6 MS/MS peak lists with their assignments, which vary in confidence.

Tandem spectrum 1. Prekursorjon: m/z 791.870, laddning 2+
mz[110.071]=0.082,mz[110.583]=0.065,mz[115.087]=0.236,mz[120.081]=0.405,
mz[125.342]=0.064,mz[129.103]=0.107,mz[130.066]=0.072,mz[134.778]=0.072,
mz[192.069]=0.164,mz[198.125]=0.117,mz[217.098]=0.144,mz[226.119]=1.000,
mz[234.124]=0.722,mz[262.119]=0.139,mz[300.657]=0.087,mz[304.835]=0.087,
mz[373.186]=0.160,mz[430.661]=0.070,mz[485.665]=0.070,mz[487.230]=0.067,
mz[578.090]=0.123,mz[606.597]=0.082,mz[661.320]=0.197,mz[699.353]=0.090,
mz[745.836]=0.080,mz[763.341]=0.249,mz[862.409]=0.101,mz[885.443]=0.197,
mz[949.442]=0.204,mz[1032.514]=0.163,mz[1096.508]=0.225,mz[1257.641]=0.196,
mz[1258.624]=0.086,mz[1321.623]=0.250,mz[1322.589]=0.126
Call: NFPQFSVGETGPM[Oxidation]R (90%)
Calculated mass: 1581.7246 Da
Backbone bonds with an ion: 5 of 13
Observed mass: 1581.725 Da
Specificity: one end was not made by the enzyme
Ions assigned:
mz[110.071]=0.082 = ?,mz[110.583]=0.065 = ?,mz[115.087]=0.236 = ?,mz[120.081]=0.405 = imm(F),
mz[125.342]=0.064 = ?,mz[129.103]=0.107 = ?,mz[130.066]=0.072 = ?,mz[134.778]=0.072 = ?,
mz[192.069]=0.164 = ?,mz[198.125]=0.117 = int. PQ-28,mz[217.098]=0.144 = ?,mz[226.119]=1.000 = int. PQ,
mz[234.124]=0.722 = a2,mz[262.119]=0.139 = b2,mz[300.657]=0.087 = ?,mz[304.835]=0.087 = ?,
mz[373.186]=0.160 = int. FPQ,mz[430.661]=0.070 = ?,mz[485.665]=0.070 = ?,mz[487.230]=0.067 = b4,
mz[578.090]=0.123 = ?,mz[606.597]=0.082 = ?,mz[661.320]=0.197 = y12^2,mz[699.353]=0.090 = ?,
mz[745.836]=0.080 = ?,mz[763.341]=0.249 = y7,mz[862.409]=0.101 = y8,mz[885.443]=0.197 = y9-64,
mz[949.442]=0.204 = y9,mz[1032.514]=0.163 = y10-64,mz[1096.508]=0.225 = y10,mz[1257.641]=0.196 = ?,
mz[1258.624]=0.086 = ?,mz[1321.623]=0.250 = y12,mz[1322.589]=0.126 = ?

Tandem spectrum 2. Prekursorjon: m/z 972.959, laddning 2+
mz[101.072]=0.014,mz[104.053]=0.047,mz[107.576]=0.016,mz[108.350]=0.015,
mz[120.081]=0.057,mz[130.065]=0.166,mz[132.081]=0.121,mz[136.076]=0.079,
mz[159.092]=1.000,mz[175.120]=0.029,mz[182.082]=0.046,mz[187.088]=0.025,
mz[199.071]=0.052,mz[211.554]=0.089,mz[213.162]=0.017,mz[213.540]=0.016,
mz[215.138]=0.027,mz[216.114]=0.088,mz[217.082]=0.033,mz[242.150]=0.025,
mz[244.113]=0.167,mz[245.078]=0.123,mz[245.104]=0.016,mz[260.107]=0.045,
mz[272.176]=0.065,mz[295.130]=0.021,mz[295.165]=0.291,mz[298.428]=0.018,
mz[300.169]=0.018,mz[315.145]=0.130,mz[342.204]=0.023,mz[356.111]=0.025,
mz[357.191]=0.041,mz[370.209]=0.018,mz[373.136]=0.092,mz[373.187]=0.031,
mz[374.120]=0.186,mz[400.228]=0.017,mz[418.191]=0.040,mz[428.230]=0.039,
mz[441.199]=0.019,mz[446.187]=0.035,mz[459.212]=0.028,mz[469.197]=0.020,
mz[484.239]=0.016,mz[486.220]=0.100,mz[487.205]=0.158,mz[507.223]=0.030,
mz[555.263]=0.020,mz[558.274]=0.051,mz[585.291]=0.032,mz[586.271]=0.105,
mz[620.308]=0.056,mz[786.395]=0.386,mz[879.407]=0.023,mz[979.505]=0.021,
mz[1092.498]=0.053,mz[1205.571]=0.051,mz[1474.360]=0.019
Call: N[Deamidated]EELVSYQQLMAGWIY (95%)
Calculated mass: 1943.8975 Da
Backbone bonds with an ion: 8 of 15
Observed mass: 1943.903 Da
Ions assigned:
mz[101.072]=0.014 = imm(Q),mz[104.053]=0.047 = imm(M),mz[107.576]=0.016 = ?,mz[108.350]=0.015 = ?,
mz[120.081]=0.057 = ?,mz[130.065]=0.166 = ?,mz[132.081]=0.121 = ?,mz[136.076]=0.079 = imm(Y),
mz[159.092]=1.000 = imm(W),mz[175.120]=0.029 = ?,mz[182.082]=0.046 = y1,mz[187.088]=0.025 = ?,
mz[199.071]=0.052 = ?,mz[211.554]=0.089 = ?,mz[213.162]=0.017 = int. LV,mz[213.540]=0.016 = ?,
mz[215.138]=0.027 = ?,mz[216.114]=0.088 = ?,mz[217.082]=0.033 = a2,mz[242.150]=0.025 = int. QL,
mz[244.113]=0.167 = ?,mz[245.078]=0.123 = b2,mz[245.104]=0.016 = ?,mz[260.107]=0.045 = int. MAG,
mz[272.176]=0.065 = ?,mz[295.130]=0.021 = ?,mz[295.165]=0.291 = y2,mz[298.428]=0.018 = ?,
mz[300.169]=0.018 = ?,mz[315.145]=0.130 = int. AGW,mz[342.204]=0.023 = int. ELV,mz[356.111]=0.025 = b3-18,
mz[357.191]=0.041 = int. GWI,mz[370.209]=0.018 = int. QQL,mz[373.136]=0.092 = ?,mz[373.187]=0.031 = ?,
mz[374.120]=0.186 = b3,mz[400.228]=0.017 = ?,mz[418.191]=0.040 = ?,mz[428.230]=0.039 = int. AGWI,
mz[441.199]=0.019 = ?,mz[446.187]=0.035 = int. MAGW,mz[459.212]=0.028 = a4,mz[469.197]=0.020 = b4-18,
mz[484.239]=0.016 = ?,mz[486.220]=0.100 = ?,mz[487.205]=0.158 = b4,mz[507.223]=0.030 = int. SYQQ,
mz[555.263]=0.020 = ?,mz[558.274]=0.051 = a5,mz[585.291]=0.032 = ?,mz[586.271]=0.105 = b5,
mz[620.308]=0.056 = ?,mz[786.395]=0.386 = ?,mz[879.407]=0.023 = ?,mz[979.505]=0.021 = ?,
mz[1092.498]=0.053 = b9,mz[1205.571]=0.051 = b10,mz[1474.360]=0.019 = ?

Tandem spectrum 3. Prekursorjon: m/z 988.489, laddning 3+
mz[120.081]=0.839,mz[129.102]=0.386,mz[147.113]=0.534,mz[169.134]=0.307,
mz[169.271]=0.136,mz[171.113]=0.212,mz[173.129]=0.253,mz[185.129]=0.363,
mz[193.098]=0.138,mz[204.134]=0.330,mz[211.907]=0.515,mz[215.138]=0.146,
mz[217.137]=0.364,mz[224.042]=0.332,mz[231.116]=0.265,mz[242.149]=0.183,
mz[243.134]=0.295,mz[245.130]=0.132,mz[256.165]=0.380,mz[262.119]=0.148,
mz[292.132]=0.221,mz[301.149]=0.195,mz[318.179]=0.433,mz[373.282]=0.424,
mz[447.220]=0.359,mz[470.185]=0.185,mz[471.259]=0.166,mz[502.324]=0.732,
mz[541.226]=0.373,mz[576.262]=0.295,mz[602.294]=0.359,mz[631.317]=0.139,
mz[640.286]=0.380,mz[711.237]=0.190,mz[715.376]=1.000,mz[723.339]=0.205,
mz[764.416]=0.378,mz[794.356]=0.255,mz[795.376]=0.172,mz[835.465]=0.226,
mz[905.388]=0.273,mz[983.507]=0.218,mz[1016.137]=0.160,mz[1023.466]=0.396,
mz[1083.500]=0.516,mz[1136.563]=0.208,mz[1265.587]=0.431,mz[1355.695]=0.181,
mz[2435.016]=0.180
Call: IMTGAQIPEGADAVVMIELTQAFEENGK with an M+1 precursor (90%)
Calculated mass: 2961.4464 Da
Backbone bonds with an ion: 13 of 27
Observed mass: 2962.445 Da (M+1 peak)
Ions assigned:
mz[120.081]=0.839 = imm(F),mz[129.102]=0.386 = y1-18,mz[147.113]=0.534 = y1,mz[169.134]=0.307 = ?,
mz[169.271]=0.136 = ?,mz[171.113]=0.212 = int. AV,mz[173.129]=0.253 = ?,mz[185.129]=0.363 = ?,
mz[193.098]=0.138 = ?,mz[204.134]=0.330 = y2,mz[211.907]=0.515 = ?,mz[215.138]=0.146 = int. LT,
mz[217.137]=0.364 = a2,mz[224.042]=0.332 = ?,mz[231.116]=0.265 = int. VM,mz[242.149]=0.183 = int. QI,
mz[243.134]=0.295 = int. IE,mz[245.130]=0.132 = b2,mz[256.165]=0.380 = ?,mz[262.119]=0.148 = ?,
mz[292.132]=0.221 = ?,mz[301.149]=0.195 = y3-17,mz[318.179]=0.433 = y3,mz[373.282]=0.424 = ?,
mz[447.220]=0.359 = y4,mz[470.185]=0.185 = int. PEGAD,mz[471.259]=0.166 = ?,mz[502.324]=0.732 = ?,
mz[541.226]=0.373 = int. PEGADA,mz[576.262]=0.295 = y5,mz[602.294]=0.359 = b6,mz[631.317]=0.139 = ?,
mz[640.286]=0.380 = ?,mz[711.237]=0.190 = ?,mz[715.376]=1.000 = b7,mz[723.339]=0.205 = y6,
mz[764.416]=0.378 = ?,mz[794.356]=0.255 = y7,mz[795.376]=0.172 = ?,mz[835.465]=0.226 = ?,
mz[905.388]=0.273 = y8-17,mz[983.507]=0.218 = ?,mz[1016.137]=0.160 = ?,mz[1023.466]=0.396 = y9,
mz[1083.500]=0.516 = ?,mz[1136.563]=0.208 = y10,mz[1265.587]=0.431 = y11,mz[1355.695]=0.181 = ?,
mz[2435.016]=0.180 = ?

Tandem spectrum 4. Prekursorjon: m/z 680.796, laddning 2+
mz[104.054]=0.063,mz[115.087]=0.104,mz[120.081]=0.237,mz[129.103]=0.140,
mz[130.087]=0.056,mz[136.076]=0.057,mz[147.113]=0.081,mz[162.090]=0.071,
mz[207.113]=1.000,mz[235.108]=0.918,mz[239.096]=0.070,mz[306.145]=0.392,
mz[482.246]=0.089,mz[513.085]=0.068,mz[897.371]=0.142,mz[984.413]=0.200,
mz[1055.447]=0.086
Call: SFAASN[Deamidated]GQDFGMK (85%) / SFAASNGQ[Deamidated]DFGMK (10%)
The fragments leave the site open.
Calculated mass: 1359.5765 Da
Backbone bonds with an ion: 6 of 12
Observed mass: 1359.577 Da
Ions assigned, assuming the first:
mz[104.054]=0.063 = imm(M),mz[115.087]=0.104 = ?,mz[120.081]=0.237 = imm(F),mz[129.103]=0.140 = y1-18,
mz[130.087]=0.056 = y1-17,mz[136.076]=0.057 = ?,mz[147.113]=0.081 = y1,mz[162.090]=0.071 = ?,
mz[207.113]=1.000 = a2,mz[235.108]=0.918 = b2,mz[239.096]=0.070 = ?,mz[306.145]=0.392 = b3,
mz[482.246]=0.089 = y4,mz[513.085]=0.068 = ?,mz[897.371]=0.142 = y8,mz[984.413]=0.200 = y9,
mz[1055.447]=0.086 = y10

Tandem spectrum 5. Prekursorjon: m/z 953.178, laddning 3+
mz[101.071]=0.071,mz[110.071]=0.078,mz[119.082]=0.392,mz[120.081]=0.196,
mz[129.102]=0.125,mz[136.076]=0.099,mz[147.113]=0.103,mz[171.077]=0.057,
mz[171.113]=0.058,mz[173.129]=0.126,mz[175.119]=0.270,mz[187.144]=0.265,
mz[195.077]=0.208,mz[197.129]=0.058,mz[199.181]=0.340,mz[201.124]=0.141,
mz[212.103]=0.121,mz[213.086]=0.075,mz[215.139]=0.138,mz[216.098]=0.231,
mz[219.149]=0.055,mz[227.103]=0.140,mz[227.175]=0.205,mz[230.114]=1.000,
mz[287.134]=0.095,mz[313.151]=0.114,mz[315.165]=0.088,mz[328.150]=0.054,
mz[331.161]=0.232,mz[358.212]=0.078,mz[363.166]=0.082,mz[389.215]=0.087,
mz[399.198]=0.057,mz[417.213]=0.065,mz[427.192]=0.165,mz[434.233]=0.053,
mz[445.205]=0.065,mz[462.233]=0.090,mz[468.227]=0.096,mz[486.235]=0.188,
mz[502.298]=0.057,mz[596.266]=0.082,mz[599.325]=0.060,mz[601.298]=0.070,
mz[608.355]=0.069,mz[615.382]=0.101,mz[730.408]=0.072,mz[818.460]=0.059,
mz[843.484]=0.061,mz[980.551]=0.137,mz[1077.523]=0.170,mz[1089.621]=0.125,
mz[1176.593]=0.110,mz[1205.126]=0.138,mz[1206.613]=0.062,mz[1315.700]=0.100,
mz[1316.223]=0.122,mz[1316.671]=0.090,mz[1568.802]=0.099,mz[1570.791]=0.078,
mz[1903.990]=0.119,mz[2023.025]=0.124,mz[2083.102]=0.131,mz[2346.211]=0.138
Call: GAVPIFIHPEIDNELGISHGITLESAK (60%)
Observed mass: 2856.512 Da
Ions assigned:
mz[101.071]=0.071 = a2,mz[110.071]=0.078 = imm(H),mz[119.082]=0.392 = ?,mz[120.081]=0.196 = imm(F),
mz[129.102]=0.125 = y1-18,mz[136.076]=0.099 = ?,mz[147.113]=0.103 = y1,mz[171.077]=0.057 = ?,
mz[171.113]=0.058 = ?,mz[173.129]=0.126 = ?,mz[175.119]=0.270 = ?,mz[187.144]=0.265 = ?,
mz[195.077]=0.208 = ?,mz[197.129]=0.058 = ?,mz[199.181]=0.340 = ?,mz[201.124]=0.141 = y2-17,
mz[212.103]=0.121 = ?,mz[213.086]=0.075 = ?,mz[215.139]=0.138 = ?,mz[216.098]=0.231 = ?,
mz[219.149]=0.055 = ?,mz[227.103]=0.140 = ?,mz[227.175]=0.205 = ?,mz[230.114]=1.000 = ?,
mz[287.134]=0.095 = ?,mz[313.151]=0.114 = ?,mz[315.165]=0.088 = ?,mz[328.150]=0.054 = ?,
mz[331.161]=0.232 = ?,mz[358.212]=0.078 = ?,mz[363.166]=0.082 = ?,mz[389.215]=0.087 = ?,
mz[399.198]=0.057 = ?,mz[417.213]=0.065 = ?,mz[427.192]=0.165 = ?,mz[434.233]=0.053 = ?,
mz[445.205]=0.065 = ?,mz[462.233]=0.090 = ?,mz[468.227]=0.096 = ?,mz[486.235]=0.188 = ?,
mz[502.298]=0.057 = ?,mz[596.266]=0.082 = ?,mz[599.325]=0.060 = ?,mz[601.298]=0.070 = ?,
mz[608.355]=0.069 = ?,mz[615.382]=0.101 = ?,mz[730.408]=0.072 = ?,mz[818.460]=0.059 = y8,
mz[843.484]=0.061 = ?,mz[980.551]=0.137 = ?,mz[1077.523]=0.170 = ?,mz[1089.621]=0.125 = ?,
mz[1176.593]=0.110 = ?,mz[1205.126]=0.138 = ?,mz[1206.613]=0.062 = ?,mz[1315.700]=0.100 = y24^2,
mz[1316.223]=0.122 = ?,mz[1316.671]=0.090 = ?,mz[1568.802]=0.099 = y15,mz[1570.791]=0.078 = ?,
mz[1903.990]=0.119 = ?,mz[2023.025]=0.124 = y19,mz[2083.102]=0.131 = ?,mz[2346.211]=0.138 = ?

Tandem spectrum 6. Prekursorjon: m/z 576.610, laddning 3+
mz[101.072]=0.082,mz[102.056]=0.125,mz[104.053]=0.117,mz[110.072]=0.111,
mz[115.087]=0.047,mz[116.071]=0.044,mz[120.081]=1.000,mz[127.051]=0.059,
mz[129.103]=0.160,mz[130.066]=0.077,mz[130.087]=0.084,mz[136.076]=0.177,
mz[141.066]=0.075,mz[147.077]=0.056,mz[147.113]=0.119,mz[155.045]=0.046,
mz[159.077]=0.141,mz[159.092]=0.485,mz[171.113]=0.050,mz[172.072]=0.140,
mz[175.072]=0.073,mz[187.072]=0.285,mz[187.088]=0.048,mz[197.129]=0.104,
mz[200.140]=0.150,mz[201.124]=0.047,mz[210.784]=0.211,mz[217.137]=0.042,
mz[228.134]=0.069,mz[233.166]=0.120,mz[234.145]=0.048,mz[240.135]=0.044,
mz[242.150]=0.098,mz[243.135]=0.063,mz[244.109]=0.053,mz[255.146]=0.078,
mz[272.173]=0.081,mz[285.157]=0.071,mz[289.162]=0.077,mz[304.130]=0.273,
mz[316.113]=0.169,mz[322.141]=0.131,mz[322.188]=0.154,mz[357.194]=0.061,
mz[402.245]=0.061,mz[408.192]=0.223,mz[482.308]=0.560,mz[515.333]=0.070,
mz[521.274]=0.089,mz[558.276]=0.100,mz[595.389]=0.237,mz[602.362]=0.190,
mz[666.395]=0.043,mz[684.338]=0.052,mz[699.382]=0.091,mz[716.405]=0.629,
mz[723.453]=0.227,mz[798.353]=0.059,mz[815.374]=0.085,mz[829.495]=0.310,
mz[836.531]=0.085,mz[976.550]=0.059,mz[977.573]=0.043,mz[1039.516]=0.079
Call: GNIVDGDQIMYIC[+71.0371]SK with an M+1 precursor (90%)
Observed mass: 1726.808 Da (M+1 peak)
Ions assigned:
mz[101.072]=0.082 = imm(Q),mz[102.056]=0.125 = ?,mz[104.053]=0.117 = imm(M),mz[110.072]=0.111 = ?,
mz[115.087]=0.047 = ?,mz[116.071]=0.044 = ?,mz[120.081]=1.000 = ?,mz[127.051]=0.059 = ?,
mz[129.103]=0.160 = y1-18,mz[130.066]=0.077 = ?,mz[130.087]=0.084 = y1-17,mz[136.076]=0.177 = imm(Y),
mz[141.066]=0.075 = ?,mz[147.077]=0.056 = ?,mz[147.113]=0.119 = y1,mz[155.045]=0.046 = b2-17,
mz[159.077]=0.141 = ?,mz[159.092]=0.485 = ?,mz[171.113]=0.050 = ?,mz[172.072]=0.140 = b2,
mz[175.072]=0.073 = ?,mz[187.072]=0.285 = ?,mz[187.088]=0.048 = ?,mz[197.129]=0.104 = ?,
mz[200.140]=0.150 = ?,mz[201.124]=0.047 = ?,mz[210.784]=0.211 = ?,mz[217.137]=0.042 = ?,
mz[228.134]=0.069 = ?,mz[233.166]=0.120 = ?,mz[234.145]=0.048 = y2,mz[240.135]=0.044 = ?,
mz[242.150]=0.098 = ?,mz[243.135]=0.063 = ?,mz[244.109]=0.053 = ?,mz[255.146]=0.078 = ?,
mz[272.173]=0.081 = ?,mz[285.157]=0.071 = b3,mz[289.162]=0.077 = ?,mz[304.130]=0.273 = ?,
mz[316.113]=0.169 = ?,mz[322.141]=0.131 = ?,mz[322.188]=0.154 = ?,mz[357.194]=0.061 = ?,
mz[402.245]=0.061 = ?,mz[408.192]=0.223 = y3,mz[482.308]=0.560 = ?,mz[515.333]=0.070 = ?,
mz[521.274]=0.089 = y4,mz[558.276]=0.100 = ?,mz[595.389]=0.237 = ?,mz[602.362]=0.190 = ?,
mz[666.395]=0.043 = ?,mz[684.338]=0.052 = y5,mz[699.382]=0.091 = ?,mz[716.405]=0.629 = ?,
mz[723.453]=0.227 = ?,mz[798.353]=0.059 = y6-17,mz[815.374]=0.085 = y6,mz[829.495]=0.310 = ?,
mz[836.531]=0.085 = ?,mz[976.550]=0.059 = ?,mz[977.573]=0.043 = ?,mz[1039.516]=0.079 = ?

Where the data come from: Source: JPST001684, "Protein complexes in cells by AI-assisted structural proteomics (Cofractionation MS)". Species of origin: Bacillus subtilis subsp. subtilis str. 168. The proteins underwent trypsin digestion. Recorded on Q Exactive.